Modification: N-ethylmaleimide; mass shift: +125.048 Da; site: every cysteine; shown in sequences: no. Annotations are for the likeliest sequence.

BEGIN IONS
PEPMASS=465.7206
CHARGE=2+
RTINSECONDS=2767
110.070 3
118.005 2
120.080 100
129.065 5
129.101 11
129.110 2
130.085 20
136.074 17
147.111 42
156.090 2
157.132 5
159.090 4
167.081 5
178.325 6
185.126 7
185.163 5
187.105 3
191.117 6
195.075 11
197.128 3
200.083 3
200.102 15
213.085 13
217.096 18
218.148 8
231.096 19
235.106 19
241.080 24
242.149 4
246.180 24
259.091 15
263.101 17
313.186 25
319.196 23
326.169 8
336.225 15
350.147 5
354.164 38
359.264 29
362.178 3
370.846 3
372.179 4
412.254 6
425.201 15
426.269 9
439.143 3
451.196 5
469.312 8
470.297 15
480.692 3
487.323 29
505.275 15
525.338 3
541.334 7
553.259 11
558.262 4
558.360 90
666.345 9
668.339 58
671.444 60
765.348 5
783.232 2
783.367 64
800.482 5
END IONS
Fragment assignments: 120.080 = Imm-F, 129.101 = y1-H2O, 130.085 = y1-NH3, 136.074 = Imm-Y, 147.111 = y1, 159.090 = Imm-W, 218.148 = y2, 235.106 = a2, 263.101 = b2, 319.196 = y3, 451.196 = internal YWT, 505.275 = y4, 668.339 = y5, 765.348 = y6-H2O, 783.367 = y6
Best candidate: FDYWTAK (99%)
Mods: none
Formula: C46H59N9O12
Calculated monoisotopic mass: 929.4283 Da
Matched intensity: 40%
Cleavages seen: 6 of 6
Precursor neutral mass: 929.427 Da
Order taken from the database: none
Likely also present: EELAQLVK, charge 2, m/z 465.27; its peaks: 246.180 = y2, 259.091 = b2, 359.264 = y3, 487.323 = y4, 558.360 = y5, 671.444 = y6, 800.482 = y7

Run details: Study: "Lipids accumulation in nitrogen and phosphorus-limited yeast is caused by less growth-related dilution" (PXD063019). Species in the dataset: Yarrowia lipolytica and Rhodotorula toruloides. The sample: strain: IFO0880; material: cells; method: label-free data-dependent acquisition, Orbitrap Fusion Lumos. Cleaved with trypsin. Spectra were acquired by HCD fragmentation.